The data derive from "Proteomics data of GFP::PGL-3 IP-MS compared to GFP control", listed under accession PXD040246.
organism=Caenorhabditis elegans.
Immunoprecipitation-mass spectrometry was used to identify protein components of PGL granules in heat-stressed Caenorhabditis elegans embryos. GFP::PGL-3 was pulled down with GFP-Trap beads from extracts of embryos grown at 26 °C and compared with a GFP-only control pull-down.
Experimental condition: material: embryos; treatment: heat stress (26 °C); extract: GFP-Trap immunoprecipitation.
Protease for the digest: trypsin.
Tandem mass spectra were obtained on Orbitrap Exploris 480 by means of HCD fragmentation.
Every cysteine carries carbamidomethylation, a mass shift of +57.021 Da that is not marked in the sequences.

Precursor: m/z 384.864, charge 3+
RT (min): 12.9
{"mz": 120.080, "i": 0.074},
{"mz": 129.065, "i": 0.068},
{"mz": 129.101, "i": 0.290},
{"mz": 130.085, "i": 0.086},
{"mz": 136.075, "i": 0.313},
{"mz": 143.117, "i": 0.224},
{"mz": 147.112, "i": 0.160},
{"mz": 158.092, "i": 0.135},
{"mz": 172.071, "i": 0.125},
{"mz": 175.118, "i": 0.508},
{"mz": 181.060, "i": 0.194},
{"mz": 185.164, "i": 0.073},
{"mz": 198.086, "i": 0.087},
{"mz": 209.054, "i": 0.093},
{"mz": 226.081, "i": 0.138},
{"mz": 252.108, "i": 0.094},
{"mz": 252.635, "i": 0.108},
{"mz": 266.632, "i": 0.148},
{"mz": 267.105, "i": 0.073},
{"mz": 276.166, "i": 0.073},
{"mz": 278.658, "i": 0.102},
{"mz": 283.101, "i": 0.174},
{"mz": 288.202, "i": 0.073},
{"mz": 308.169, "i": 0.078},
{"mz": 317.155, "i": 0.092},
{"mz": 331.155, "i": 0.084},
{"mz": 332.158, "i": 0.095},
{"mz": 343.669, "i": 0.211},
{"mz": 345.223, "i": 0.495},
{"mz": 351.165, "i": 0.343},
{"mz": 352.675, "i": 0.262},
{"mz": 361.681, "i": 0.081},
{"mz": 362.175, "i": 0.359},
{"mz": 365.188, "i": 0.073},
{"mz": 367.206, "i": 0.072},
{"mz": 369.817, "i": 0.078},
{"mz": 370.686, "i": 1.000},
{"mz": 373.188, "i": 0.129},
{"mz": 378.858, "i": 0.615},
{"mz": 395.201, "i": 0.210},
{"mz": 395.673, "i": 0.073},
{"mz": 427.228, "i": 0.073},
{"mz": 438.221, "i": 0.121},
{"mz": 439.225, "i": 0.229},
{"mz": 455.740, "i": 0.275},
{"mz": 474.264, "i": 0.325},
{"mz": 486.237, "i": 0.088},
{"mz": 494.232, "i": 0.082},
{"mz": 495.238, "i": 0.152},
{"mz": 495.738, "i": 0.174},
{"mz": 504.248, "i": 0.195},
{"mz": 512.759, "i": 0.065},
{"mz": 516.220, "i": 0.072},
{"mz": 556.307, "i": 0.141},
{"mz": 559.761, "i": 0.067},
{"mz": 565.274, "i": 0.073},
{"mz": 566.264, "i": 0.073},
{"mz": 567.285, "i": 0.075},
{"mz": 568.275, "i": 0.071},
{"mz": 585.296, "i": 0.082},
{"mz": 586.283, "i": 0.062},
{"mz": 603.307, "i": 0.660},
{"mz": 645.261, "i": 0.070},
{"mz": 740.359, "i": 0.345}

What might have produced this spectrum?
QNGIHEEGIR
ID confidence: 99%

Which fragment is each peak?
175.118 [y1 +R], 288.202 [y2 +I], 345.223 [y3 +G], 474.264 [y4 +E], 603.307 [y5 +E], 740.359 [y6 +H], 370.686 [y6++], 427.228 [y7++ +I], 455.740 [y8++ +G], 512.759 [y9++ +N], 158.092 [y1-NH3], 585.296 [y5-H2O], 586.283 [y5-NH3], 361.681 [y6-H2O++], 362.175 [y6-NH3++], 504.248 [y9-NH3++], 226.081 [b2-NH3], 283.101 [b3-NH3], 395.201 [b4-H2O], 266.632 [b5-H2O++], 331.155 [b6-H2O++], 395.673 [b7-H2O++], 378.858 [precursor-H2O+++], 172.071 [internal-NG], 267.105 [internal-HE], 308.169 [internal-GIH]

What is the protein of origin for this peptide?
Ran GTPase-activating protein 2 (ran-2, P34342), residues 645 to 654.

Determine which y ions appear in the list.
y1, y2, y3, y4, y5, y6, y7, y8 and y9.

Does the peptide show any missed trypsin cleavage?
No site was missed.